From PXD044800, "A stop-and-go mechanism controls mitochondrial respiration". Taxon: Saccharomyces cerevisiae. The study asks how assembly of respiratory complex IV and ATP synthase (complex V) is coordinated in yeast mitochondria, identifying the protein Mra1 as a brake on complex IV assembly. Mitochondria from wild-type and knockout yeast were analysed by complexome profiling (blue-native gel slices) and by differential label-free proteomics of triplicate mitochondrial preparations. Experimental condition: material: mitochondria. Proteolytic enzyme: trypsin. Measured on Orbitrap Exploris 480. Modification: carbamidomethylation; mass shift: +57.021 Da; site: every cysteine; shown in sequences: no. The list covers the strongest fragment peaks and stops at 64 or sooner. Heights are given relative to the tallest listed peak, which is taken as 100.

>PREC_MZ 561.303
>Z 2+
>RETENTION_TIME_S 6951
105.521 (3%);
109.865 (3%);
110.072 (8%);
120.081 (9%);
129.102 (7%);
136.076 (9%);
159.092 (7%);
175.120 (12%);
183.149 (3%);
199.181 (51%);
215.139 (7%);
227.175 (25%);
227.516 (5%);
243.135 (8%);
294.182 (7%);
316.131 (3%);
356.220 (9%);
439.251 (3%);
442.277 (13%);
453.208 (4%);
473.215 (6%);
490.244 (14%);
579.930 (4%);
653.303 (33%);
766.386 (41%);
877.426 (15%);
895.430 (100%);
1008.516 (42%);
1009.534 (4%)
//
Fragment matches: y1 (175.120) | y3 (490.244) | y4 (653.303) | y5 (766.386) | y6 (895.430) | y7 (1008.516) | b2 (227.175) | b3 (356.220) | y3-NH3 (473.215) | y6-H2O (877.426) | a2 (199.181) | LE-CO internal (215.139) | LE internal (243.135) | WE internal (316.131) | imm(Y) (136.076) | imm(W) (159.092)
Proposed sequence: ILELYWER, probability 99%
Mods: none
Intensity explained: 84%
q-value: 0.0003
Observed mass: 1120.591 Da
Residues whose order the peaks leave open: W6-E7